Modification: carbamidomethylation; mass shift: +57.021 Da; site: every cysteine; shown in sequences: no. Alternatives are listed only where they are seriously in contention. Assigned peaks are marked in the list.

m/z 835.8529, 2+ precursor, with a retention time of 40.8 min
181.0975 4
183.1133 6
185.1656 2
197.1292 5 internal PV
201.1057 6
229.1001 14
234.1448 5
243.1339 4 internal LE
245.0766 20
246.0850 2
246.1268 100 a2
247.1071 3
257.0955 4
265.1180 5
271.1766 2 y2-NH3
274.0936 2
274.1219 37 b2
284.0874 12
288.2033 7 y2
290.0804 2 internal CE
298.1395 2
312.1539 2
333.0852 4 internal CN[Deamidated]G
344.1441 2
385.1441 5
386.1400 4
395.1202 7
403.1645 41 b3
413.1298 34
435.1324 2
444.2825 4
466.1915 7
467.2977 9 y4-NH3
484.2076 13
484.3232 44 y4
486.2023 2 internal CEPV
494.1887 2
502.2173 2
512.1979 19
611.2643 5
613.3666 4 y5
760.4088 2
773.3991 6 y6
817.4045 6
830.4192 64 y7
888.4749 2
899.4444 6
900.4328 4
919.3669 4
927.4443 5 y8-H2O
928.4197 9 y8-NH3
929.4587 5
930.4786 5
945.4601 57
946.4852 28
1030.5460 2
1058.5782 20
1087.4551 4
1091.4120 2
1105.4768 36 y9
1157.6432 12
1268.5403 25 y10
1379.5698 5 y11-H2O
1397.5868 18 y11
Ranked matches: {"CLEYCN[Deamidated]GCEPVIR": "near certain, 99%"}
PTMs: deamidation on N6
Calculated monoisotopic mass: 1669.6898 Da
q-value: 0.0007
Taxon: Leishmania mexicana
Neutral mass: 1669.691 Da
Order not fixed by the main ion series: C1-L2, C5-N6, P10-V11, I12-R13

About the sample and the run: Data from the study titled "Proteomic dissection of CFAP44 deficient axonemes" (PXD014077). This one is from Leishmania mexicana MHOM/GT/2001/U1103. The protease used was trypsin. Spectra were recorded on Q Exactive using HCD fragmentation.